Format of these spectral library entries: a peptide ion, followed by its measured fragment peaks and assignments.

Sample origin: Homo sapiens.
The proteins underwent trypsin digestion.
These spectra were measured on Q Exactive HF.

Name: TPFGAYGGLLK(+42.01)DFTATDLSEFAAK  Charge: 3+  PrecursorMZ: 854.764
199.109=12.6 b(2)
217.135=13.2
218.150=30.5 y(2)
221.129=11.3 int(FT-28)
231.113=14.9 int(FT-18)
233.165=16.9
235.108=32.8 int(AY)
249.122=16.1 int(FT)
261.160=14.5
268.127=11.8
284.196=19.2 int(LK(+42.01))
286.139=83.0 int(K(+42.01)D)
289.187=43.8 y(3)
302.150=15.3 int(PFG)
304.102=17.2
346.140=30.0 int(DFT-18)
348.159=10.0
364.150=29.6 int(DFT)
373.185=15.3 int(PFGA)
390.206=10.1
399.224=39.1 int(LK(+42.01)D)
433.208=14.5 int(K(+42.01)DF)
435.191=10.8
436.258=59.9 y(4)
456.228=11.9 b(5)-18
474.237=25.2 b(5)
516.249=10.9
518.221=12.5
536.246=21.7
565.298=21.1 y(5)
574.311=12.4 b(11)^2+
609.309=12.0
619.289=17.5 b(6)-18
637.299=14.9 b(6)
652.332=55.1 y(6)
676.309=12.2 b(7)-18
702.354=10.9
711.407=10.8
733.330=19.4 b(8)-18
751.339=31.8 b(8)
763.375=15.0
765.418=51.2 y(7)
789.402=9.9
836.429=16.9 a(9)
846.420=40.5 b(9)-18
847.406=15.5
864.423=70.5 b(9)
880.426=40.5
881.457=18.7
924.852=10.0
949.507=14.1
959.496=27.8 b(10)-18
960.511=15.6
977.514=66.5 b(10)
981.493=100.0 y(9)
994.533=60.2
1034.520=19.5 y(10)-18
1052.525=72.6 y(10)
1147.614=17.1 b(11)
1153.572=57.1 y(11)
1262.640=36.2 b(12)
1264.622=14.0
1300.655=23.8 y(12)
1415.671=19.8 y(13)
Certainty: 99%

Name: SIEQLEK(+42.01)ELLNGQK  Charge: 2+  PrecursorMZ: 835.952
120.081=46.5
126.091=17.2 imm(K(ac)-17)
129.066=23.1
129.103=21.0 y(1)-18
129.251=8.1
136.076=30.6
147.113=13.1 y(1)
159.092=7.9
173.129=100.0 a(2)
175.119=7.8
183.379=9.1
199.181=11.3
201.123=42.1 b(2)
212.102=11.3
212.971=40.3
228.134=10.6 int(LN)
240.098=33.1 int(EQ-18)
243.135=10.9 int(IE)
251.150=23.1
258.108=21.0 int(EQ)
258.142=7.9 y(2)-17
300.156=12.6 int(EK(+42.01))
303.176=10.6
332.194=22.6 y(3)
353.182=10.1
355.283=9.3
358.576=8.1
363.945=9.0
380.641=9.2
413.241=10.9 int(LEK(+42.01))
429.207=19.1 y(4)-17
446.234=41.7 y(4)
458.226=16.6 b(4)
542.280=9.2 y(9)-17^2+
559.317=34.1 y(5)
655.375=12.0 y(6)-17
672.404=26.0 y(6)
801.454=26.1 y(7)
880.422=11.7
927.463=12.8
928.455=10.3
971.546=27.2 y(8)
1005.476=12.6
1082.569=12.3 y(9)-18
1100.602=35.3 y(9)
1101.590=19.3
1213.691=24.4 y(10)
Certainty: 99%